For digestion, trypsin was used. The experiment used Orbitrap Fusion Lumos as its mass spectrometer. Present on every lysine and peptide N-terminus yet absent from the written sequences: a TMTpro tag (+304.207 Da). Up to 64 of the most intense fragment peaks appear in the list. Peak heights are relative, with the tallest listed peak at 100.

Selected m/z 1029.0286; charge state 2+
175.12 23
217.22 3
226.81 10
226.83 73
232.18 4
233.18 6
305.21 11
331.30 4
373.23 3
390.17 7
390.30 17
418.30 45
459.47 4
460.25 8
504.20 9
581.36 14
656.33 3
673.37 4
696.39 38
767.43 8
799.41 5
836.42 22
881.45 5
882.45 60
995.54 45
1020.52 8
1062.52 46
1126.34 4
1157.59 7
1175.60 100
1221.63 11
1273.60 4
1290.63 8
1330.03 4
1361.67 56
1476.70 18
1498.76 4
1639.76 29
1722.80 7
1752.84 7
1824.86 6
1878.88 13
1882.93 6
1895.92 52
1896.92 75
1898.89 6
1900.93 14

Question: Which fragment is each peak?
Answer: 175.12 y1; 460.25 y4; 673.37 y6; 836.42 y7; 1062.52 y9; 1175.60 y10; 1290.63 y11; 1361.67 y12; 1476.70 y13; 1639.76 y14; 418.30 b1; 581.36 b2; 696.39 b3; 767.43 b4; 882.45 b5; 995.54 b6; 1221.63 b8; 1882.93 b14; 656.33 y6-NH3; 1157.59 y10-H2O; 1273.60 y11-NH3; 390.30 a1; 1020.52 prec-NH3++; 390.17 internal-PEY; 504.20 internal-PEYN; 305.21 whole tag

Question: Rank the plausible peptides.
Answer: LYDADLPEYNVAVDR, secure, 99%